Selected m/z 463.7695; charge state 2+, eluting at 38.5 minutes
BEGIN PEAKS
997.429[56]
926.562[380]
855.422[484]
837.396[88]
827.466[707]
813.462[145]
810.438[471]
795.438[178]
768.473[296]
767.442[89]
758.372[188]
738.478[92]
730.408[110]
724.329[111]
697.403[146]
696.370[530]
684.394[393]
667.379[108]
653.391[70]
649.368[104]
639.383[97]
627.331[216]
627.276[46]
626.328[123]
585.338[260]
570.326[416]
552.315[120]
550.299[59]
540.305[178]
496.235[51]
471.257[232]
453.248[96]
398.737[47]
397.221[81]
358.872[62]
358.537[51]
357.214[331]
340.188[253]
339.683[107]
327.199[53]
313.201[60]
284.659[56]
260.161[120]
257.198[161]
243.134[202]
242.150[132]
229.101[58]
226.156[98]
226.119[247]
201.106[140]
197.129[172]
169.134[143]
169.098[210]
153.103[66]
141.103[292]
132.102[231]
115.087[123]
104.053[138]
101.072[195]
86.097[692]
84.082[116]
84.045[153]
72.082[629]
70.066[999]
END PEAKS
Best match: VPKSGTPQL - firm
Molecular formula: C41H71N11O13; Calculated monoisotopic mass: 925.5233 Da; Matched intensity: 56%; Bond coverage: 5 of 8; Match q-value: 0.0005; Measured neutral mass: 925.524 Da; Stretches of unproven order: K3-T6
Fragment ions: 70.07 immonium P | 72.08 immonium V | 84.05 immonium Q-NH3 | 84.08 immonium K-NH3 | 86.10 immonium L/I | 101.07 immonium Q | 132.10 y1 | 169.13 a2 | 197.13 b2 | 226.12 internal PQ | 226.16 internal PK | 242.15 y2-H2O | 243.13 y2-NH3 | 260.16 y2 | 340.19 y3-NH3 | 357.21 y3 | 471.26 internal PKSGT | 552.32 b6-H2O | 570.33 b6 | 639.38 a7 | 649.37 b7-H2O | 667.38 b7 | 730.41 y7 | 767.44 a8 | 795.44 b8 | 810.44 y8-NH3 | 827.47 y8

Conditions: The analysed material came from Homo sapiens. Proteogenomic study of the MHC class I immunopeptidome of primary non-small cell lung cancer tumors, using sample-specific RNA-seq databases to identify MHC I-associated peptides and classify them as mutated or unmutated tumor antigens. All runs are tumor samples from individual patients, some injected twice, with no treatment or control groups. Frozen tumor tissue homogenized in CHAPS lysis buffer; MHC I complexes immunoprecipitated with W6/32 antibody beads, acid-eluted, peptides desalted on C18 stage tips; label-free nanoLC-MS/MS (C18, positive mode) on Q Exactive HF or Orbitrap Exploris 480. Experimental condition: material: lung tumor tissue; clinical group: non-small cell lung carcinoma; extract: MHC class I immunoprecipitation (W6/32), eluted peptides. The peptides went into the measurement without being digested by a protease.